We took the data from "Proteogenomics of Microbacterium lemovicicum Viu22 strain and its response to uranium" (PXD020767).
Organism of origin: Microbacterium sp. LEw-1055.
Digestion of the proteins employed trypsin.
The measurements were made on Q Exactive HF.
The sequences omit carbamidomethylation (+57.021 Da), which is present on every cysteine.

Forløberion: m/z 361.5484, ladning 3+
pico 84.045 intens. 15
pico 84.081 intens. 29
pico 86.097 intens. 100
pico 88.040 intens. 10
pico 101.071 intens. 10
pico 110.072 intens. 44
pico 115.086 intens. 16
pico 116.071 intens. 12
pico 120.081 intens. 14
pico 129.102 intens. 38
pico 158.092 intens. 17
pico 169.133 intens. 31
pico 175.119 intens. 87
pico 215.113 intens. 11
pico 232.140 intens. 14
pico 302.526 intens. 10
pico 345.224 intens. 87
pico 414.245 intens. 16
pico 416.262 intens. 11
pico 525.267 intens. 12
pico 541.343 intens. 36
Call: VGVVSQPAIGR, probability 0.45; alternatively VGVVSQPALGR, probability 0.45; alternatively QGKLDPVIGR, probability 0.10
Ions assigned for the leading candidate: {"84.045": "imm. Q-NH3", "86.097": "imm. L/I", "101.071": "imm. Q", "129.102": "a2", "158.092": "y1-NH3", "175.119": "y1", "215.113": "y2-NH3", "232.140": "y2", "345.224": "y3", "414.245": "y8(2+)", "416.262": "y4"}